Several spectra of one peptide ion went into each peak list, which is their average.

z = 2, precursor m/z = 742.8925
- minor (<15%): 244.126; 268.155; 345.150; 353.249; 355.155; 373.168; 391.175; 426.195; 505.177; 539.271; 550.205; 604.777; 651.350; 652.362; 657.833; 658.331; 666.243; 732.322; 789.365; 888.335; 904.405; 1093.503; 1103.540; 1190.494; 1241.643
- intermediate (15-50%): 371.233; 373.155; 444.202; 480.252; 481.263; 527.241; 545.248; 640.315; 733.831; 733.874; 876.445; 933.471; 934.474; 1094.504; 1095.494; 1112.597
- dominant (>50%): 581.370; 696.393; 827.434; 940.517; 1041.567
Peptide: TAAEATLMDPLPVR [99%]
Calculated mass: 1483.7705 Da | Share of listed intensity explained: 61% | Cleavages seen: 8 of 13 | Stretches of unproven order: T1-A3, P10-L11, P12-R14
Fragment assignments: 244.126 (b3); 355.155 (b4-H2O); 371.233 (y3); 373.168 (b4); 426.195 (b5-H2O); 444.202 (b5); 527.241 (b6-H2O); 545.248 (b6); 581.370 (y5); 640.315 (b7-H2O); 658.331 (b7); 696.393 (y6); 733.874 (prec-H2O^2+); 789.365 (b8); 827.434 (y7); 904.405 (b9); 940.517 (y8); 1041.567 (y9); 1112.597 (y10); 1241.643 (y11)

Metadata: Sample species: Zea mays. Frag. method: CID.